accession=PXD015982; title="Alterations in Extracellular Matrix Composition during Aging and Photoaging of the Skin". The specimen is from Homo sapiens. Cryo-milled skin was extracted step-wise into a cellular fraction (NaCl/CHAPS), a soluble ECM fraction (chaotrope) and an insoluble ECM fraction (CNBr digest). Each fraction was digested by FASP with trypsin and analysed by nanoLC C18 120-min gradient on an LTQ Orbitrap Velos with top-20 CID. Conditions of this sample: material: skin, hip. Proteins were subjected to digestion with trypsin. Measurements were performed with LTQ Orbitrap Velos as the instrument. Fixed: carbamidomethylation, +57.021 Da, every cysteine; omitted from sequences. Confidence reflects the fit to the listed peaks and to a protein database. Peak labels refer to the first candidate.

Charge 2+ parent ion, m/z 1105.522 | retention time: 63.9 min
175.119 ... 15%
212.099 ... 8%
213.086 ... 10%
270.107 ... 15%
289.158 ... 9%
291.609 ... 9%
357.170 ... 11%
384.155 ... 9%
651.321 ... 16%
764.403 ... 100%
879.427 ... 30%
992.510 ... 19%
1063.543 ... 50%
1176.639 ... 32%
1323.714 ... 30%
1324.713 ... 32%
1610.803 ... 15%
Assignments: y1 at 175.119 | internal PD at 213.086 | internal PDG at 270.107 | y6 at 651.321 | y7 at 764.403 | y8 at 879.427 | y9 at 992.510 | y10 at 1063.543 | y11 at 1176.639 | y12 at 1323.714 | y12 M+1 at 1324.713
Leading candidate: TPDGTENGDFLALDLGGTNFR
Estimated confidence: good, 90%
Runners-up: nothing close
Modifications: none
Calculated mass: 2209.0287 Da
Matched intensity: 85%
Source protein: Hexokinase-1 (HK1, P19367)
Residues: 519-539
Organism: Homo sapiens
Neutral mass: 2209.029 Da